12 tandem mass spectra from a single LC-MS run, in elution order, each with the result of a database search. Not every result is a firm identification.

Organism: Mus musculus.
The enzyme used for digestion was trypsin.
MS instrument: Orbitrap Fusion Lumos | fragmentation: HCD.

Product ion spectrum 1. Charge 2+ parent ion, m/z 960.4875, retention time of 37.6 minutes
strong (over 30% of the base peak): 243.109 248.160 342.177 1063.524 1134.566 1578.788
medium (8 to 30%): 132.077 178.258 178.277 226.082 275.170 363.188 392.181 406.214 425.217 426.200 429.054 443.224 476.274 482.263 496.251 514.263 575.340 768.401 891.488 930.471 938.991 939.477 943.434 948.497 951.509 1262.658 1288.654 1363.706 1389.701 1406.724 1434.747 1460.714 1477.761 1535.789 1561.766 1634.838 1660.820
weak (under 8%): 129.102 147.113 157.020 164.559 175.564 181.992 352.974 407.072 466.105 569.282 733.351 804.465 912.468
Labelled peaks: b2 at 243.109 | y11 at 1134.566 | b3 at 342.177 | y10 at 1063.524 | y2 at 248.160 | y15 at 1578.788 | y9 at 948.497 | b2-NH3 at 226.082 | y4 at 476.274 | y3 at 363.188 | y13-NH3 at 1389.701 | y14-NH3 at 1460.714 | y13 at 1406.724 | b5-H2O at 496.251 | y15-NH3 at 1561.766 | y5 at 575.340 | y16-NH3 at 1660.820 | b4 at 443.224 | y12-NH3 at 1288.654 | b7-H2O at 768.401 | b4-H2O at 425.217 | y14 at 1477.761 | y8 at 891.488 | b5 at 514.263 | b4-NH3 at 426.200 | y1-H2O at 129.102 | y1 at 147.113
Best hit: NQVTATK[Carbamyl]ADGSTQVIDTK (confidence 90%)
Formula: C78H134N24O32

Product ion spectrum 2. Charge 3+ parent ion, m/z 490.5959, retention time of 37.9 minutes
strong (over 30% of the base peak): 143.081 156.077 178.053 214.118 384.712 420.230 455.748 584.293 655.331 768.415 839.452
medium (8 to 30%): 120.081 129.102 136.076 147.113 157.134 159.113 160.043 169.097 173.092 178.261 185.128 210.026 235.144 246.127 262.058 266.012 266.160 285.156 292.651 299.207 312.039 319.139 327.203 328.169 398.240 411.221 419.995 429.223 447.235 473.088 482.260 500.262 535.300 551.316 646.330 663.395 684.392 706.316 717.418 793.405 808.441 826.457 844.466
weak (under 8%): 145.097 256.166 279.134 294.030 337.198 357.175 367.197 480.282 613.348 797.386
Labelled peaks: y5 at 655.331 | y7^2 at 420.230 | y1 at 156.077 | y4 at 584.293 | y7 at 839.452 | y6^2 at 384.712 | y6 at 768.415 | y3 at 447.235 | immonium Y at 136.076 | y2 at 319.139 | y5^2 at 328.169 | AHKY internal at 500.262 | y4^2 at 292.651 | y3-H2O at 429.223 | AHK internal at 337.198 | ALA internal at 256.166
Best hit: VMAGVATALAHKYH picked at isotope +1 (confidence 99%)
Formula: C66H105N19O17S

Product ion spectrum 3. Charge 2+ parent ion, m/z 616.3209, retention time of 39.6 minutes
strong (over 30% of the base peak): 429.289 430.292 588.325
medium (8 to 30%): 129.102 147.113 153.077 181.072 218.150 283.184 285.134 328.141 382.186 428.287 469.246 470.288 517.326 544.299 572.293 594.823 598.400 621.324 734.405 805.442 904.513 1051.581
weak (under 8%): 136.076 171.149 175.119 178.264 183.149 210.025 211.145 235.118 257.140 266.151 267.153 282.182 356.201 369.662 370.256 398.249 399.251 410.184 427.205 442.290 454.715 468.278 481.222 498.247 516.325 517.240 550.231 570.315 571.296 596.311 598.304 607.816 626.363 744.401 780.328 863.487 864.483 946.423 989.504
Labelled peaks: y8 at 805.442 | y9 at 904.513 | b1 at 181.072 | y10 at 1051.581 | y1-H2O at 129.102 | y2 at 218.150 | b2 at 328.141 | y1 at 147.113 | y7 at 734.405 | a1 at 153.077 | y6 at 621.324 | prec-NH3^2 at 607.816 | b4 at 498.247 | b3 at 427.205
Best hit: [Carbamyl]-HFVALSTNTAK (confidence 90%)
Formula: C54H86N16O17

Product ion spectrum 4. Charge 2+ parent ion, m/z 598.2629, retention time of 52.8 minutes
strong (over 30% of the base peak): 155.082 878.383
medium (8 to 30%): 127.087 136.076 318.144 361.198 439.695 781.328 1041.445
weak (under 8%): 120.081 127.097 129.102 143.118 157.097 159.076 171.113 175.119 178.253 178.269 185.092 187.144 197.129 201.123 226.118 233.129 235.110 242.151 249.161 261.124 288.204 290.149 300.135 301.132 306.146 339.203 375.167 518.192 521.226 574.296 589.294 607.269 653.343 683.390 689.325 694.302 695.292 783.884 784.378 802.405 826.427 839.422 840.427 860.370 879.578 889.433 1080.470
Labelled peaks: y7 at 878.383 | b2 at 155.082 | y2 at 361.198 | a2 at 127.087 | y7^2 at 439.695 | immonium Y at 136.076 | y6 at 781.328 | y8 at 1041.445 | b3 at 318.144 | a3 at 290.149 | PSSMD internal at 518.192 | y5 at 694.302 | y1 at 175.119 | PY-CO internal at 233.129 | y7-H2O at 860.370 | b3-H2O at 300.135 | PY internal at 261.124 | PS internal at 185.092 | y8^2 at 521.226 | PS-CO internal at 157.097 | y4 at 607.269
Best hit: GPYPSSMDWR (confidence 99%)
Formula: C53H74N14O16S; Peptide ends: one end was not made by the enzyme

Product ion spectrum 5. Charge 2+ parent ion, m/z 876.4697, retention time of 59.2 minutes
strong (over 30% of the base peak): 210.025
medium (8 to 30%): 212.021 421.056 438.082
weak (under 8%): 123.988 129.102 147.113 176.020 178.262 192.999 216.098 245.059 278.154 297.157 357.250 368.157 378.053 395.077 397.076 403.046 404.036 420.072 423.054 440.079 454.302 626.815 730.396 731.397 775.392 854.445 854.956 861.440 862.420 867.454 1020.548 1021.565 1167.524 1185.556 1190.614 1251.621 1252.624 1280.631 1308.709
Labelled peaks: b9 at 1021.565 | prec-NH3^2 at 867.454 | y7 13C at 731.397 | y1-H2O at 129.102 | y1 at 147.113 | y7 at 730.396 | y2 at 278.154 | y11 at 1190.614 | y8 at 861.440
Best hit: KGVYLTDIMPQGVAMK picked at isotope +1 (confidence 65%)

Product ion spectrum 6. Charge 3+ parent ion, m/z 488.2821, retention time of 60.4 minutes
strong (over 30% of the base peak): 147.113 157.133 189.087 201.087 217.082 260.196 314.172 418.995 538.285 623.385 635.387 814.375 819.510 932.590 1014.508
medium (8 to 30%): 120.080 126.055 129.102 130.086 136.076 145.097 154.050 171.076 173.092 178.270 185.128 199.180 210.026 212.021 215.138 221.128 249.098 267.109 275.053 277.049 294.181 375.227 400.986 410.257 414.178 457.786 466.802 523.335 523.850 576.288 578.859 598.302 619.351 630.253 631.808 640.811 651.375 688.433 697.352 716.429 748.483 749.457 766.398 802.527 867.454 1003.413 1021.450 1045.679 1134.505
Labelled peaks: a2 at 189.087 | b2 at 217.082 | y7 at 819.510 | y11^2 at 623.385 | y8 at 932.590 | y1 at 147.113 | y5 at 635.387 | AEI internal at 314.172 | y1-H2O at 129.102 | y6 at 748.483 | y9^2 at 523.335 | y8^2 at 466.802 | immonium F at 120.080 | y2 at 294.181 | y1-NH3 at 130.086 | y9 at 1045.679 | y7^2 at 410.257 | y10-H2O^2 at 578.859
Best hit: SEAEILAINKVFK picked at isotope +1 (confidence 99%)
Formula: C67H112N16O20

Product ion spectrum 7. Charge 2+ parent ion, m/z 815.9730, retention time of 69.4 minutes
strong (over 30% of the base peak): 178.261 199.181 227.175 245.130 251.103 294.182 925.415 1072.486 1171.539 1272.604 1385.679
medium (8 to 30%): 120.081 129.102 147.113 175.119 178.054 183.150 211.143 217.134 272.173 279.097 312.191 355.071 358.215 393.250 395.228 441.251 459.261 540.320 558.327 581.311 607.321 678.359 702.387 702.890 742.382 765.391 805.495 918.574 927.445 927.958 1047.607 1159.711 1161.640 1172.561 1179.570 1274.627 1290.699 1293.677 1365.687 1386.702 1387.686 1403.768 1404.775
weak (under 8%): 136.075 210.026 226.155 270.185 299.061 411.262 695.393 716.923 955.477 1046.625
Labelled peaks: b2 at 227.175 | y2 at 294.182 | a2 at 199.181 | y8 at 1047.607 | y11^2 13C at 702.890 | y9 at 1161.640 | y3 at 395.228 | y1 at 147.113 | y11^2 at 702.387 | y11 13C at 1404.775 | y11 at 1403.768 | immonium F at 120.081 | y1-H2O at 129.102
Best hit: ILIENPKQWLTFK picked at isotope +1 (confidence 99%)
Formula: C79H124N18O19

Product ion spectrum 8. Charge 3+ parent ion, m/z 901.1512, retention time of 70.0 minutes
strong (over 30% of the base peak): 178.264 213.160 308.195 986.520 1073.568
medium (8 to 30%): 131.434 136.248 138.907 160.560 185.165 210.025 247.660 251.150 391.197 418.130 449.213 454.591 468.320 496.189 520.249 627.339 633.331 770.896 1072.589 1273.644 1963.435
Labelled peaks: b2 at 213.160 | a2 at 185.165 | y6 at 633.331 | y5 at 520.249 | y12 at 1273.644 | PSKNTV internal at 627.339 | y4 at 449.213
Best hit: VIVFDGVPSKNTVANSPQTLLAGMNK picked at isotope +1 (confidence 60%)

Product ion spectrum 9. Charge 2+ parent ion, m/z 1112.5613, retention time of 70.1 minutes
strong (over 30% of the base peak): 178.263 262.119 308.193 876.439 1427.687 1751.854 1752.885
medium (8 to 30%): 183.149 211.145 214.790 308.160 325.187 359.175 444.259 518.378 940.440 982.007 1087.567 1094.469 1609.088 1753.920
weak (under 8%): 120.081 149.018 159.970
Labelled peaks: b2 at 262.119 | y16 at 1751.854 | b13 at 1427.687 | y16^2 at 876.439 | NPL internal at 325.187 | y10 at 1087.567 | b3 at 359.175 | immonium F at 120.081
Best hit: FNPLPLNPQDFSGVHGINEK picked at isotope +1 (confidence 90%)
Formula: C101H151N27O30

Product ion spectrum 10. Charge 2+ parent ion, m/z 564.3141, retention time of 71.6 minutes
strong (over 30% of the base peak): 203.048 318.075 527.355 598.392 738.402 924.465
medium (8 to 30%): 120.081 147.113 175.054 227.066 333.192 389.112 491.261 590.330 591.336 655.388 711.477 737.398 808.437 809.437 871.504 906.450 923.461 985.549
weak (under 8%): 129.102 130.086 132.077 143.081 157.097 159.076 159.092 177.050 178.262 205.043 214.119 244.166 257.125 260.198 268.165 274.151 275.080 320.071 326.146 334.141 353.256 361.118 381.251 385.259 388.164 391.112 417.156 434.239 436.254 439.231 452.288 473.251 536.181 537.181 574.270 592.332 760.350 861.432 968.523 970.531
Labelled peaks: y5 at 527.355 | y6 at 598.392 | y7 at 711.477 | y8 at 871.504 | y1 at 147.113 | y9 at 985.549 | y1-H2O at 129.102 | b1 at 143.081 | b3 at 417.156 | b2 at 257.125 | y8^2 at 436.254 | y9-NH3 at 968.523 | y2 at 260.198 | y1-NH3 at 130.086
Best hit: [Carbamyl]-VNC[Carbamidomethyl]LAPGLIK (confidence 90%)
Formula: C49H86N14O14S

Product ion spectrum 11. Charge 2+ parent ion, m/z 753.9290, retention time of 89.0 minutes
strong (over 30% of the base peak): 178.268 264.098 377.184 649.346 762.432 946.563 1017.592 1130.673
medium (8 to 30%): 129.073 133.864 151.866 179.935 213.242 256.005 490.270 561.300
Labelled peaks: y10 at 1017.592 | b3 at 377.184 | b2 at 264.098 | y9 at 946.563 | y6 at 649.346 | y11 at 1130.673 | y7 at 762.432 | b4 at 490.270 | b5 at 561.300
Best hit: [Carbamyl]-YGLLAAILGDKTTK (confidence 40%)

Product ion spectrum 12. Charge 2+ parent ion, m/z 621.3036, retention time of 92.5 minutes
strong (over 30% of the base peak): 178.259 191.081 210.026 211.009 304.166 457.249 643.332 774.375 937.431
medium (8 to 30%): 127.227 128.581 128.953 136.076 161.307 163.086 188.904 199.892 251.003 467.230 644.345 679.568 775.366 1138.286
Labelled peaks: none
Best hit: no peptide assigned